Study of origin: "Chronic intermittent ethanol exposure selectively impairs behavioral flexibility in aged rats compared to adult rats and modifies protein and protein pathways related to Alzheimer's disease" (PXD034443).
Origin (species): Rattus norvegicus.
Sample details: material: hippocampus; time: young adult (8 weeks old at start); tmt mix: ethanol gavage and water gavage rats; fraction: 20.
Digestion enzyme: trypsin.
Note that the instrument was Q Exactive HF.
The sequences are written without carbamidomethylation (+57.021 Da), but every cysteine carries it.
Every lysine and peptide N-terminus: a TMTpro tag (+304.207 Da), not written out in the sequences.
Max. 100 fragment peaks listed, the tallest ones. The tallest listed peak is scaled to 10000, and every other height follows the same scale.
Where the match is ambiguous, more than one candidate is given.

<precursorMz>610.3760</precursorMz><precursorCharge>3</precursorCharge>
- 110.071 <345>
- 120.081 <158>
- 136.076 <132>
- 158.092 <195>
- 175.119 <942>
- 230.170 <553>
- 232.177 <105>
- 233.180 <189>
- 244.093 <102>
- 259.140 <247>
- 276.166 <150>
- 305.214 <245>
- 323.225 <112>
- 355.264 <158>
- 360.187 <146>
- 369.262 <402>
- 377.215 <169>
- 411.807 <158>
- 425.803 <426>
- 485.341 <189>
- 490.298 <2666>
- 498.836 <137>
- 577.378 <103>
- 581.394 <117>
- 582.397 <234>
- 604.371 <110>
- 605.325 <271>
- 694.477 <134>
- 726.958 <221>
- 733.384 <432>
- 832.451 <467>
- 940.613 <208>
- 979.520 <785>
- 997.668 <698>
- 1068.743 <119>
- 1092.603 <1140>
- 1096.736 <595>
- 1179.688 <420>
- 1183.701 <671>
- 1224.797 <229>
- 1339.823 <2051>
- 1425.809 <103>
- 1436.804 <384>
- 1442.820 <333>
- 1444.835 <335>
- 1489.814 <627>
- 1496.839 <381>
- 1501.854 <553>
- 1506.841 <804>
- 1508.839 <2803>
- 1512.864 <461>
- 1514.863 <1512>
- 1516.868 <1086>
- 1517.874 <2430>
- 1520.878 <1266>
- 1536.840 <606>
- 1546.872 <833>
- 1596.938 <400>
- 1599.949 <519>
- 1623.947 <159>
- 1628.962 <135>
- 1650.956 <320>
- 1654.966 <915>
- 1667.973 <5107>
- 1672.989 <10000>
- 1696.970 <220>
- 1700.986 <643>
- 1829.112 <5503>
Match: KLFVQDLTTR
Certainty: near certain
Formula: C71[13C]14H143N17[15N]4O22 | Theoretical neutral mass: 1828.1068 Da | Explained intensity: 33% | Residues the ladder does not order: none
Explained peaks:
175.12	y1
276.17	y2
377.22	y3
490.30	y4
605.33	y5
733.38	y6
832.45	y7
979.52	y8
1092.60	y9
369.26	b1^2+
425.80	b2^2+
997.67	b3
1096.74	b4
1224.80	b5
1339.82	b6
726.96	b7^2+
158.09	y1-17
259.14	y2-17
360.19	y3-17
1068.74	a4
604.37	p-18^3+
1829.11	p
120.08	imm(F)
305.21	whole tag